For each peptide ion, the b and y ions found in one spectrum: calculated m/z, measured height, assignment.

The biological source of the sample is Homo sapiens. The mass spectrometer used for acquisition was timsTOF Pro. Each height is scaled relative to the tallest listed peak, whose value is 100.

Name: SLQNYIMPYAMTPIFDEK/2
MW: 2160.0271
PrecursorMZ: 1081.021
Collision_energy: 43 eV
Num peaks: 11
443.22 60 b4
538.25 58 y4
606.29 100 b5
719.37 67 b6
748.39 19 y6
850.41 58 b7
980.48 36 y8
1181.57 26 b10
1311.63 55 y11
1312.61 67 b11
1442.67 49 y12

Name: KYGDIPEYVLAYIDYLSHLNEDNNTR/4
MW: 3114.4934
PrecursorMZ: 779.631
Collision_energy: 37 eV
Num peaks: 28
292.17 84 b2
464.21 8 b4
504.25 52 y4
533.27 75 b9++
577.30 90 b5
589.81 89 b10++
600.27 94 y10++
625.33 95 b11++
656.82 88 y11++
674.35 58 b6
738.35 83 y12++
748.32 45 y6
795.86 69 y13++
803.39 99 b7
852.40 56 y14++
862.36 64 y7
933.93 63 y15++
966.46 100 b8
969.45 48 y16++
975.45 46 y8
1026.00 45 y17++
1065.53 66 b9
1075.53 45 y18++
1112.51 20 y9
1178.61 73 b10
1199.54 50 y10
1249.65 33 b11
1475.69 74 y12

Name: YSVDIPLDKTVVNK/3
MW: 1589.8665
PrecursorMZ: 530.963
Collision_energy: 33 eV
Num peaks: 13
251.10 46 b2
458.78 60 y8++
459.29 67 y4
465.20 48 b4
507.30 87 y9++
560.34 26 y5
563.85 63 y10++
578.28 42 b5
688.44 46 y6
803.46 52 y7
916.55 100 y8
1013.60 40 y9
1241.71 14 y11

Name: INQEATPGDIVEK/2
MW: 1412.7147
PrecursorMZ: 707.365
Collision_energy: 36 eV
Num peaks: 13
276.16 100 y2
356.19 95 b3
485.24 79 b4
556.27 36 b5
657.32 92 b6
660.36 76 y6
757.41 66 y7
858.46 37 y8
929.49 48 y9
1039.51 78 b10
1058.54 56 y10
1186.59 39 y11
1300.64 40 y12

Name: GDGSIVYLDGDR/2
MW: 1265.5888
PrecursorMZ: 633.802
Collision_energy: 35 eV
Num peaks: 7
317.11 100 b4
347.17 64 y3
462.19 72 y4
575.28 63 y5
738.34 65 y6
837.41 38 y7
950.49 49 y8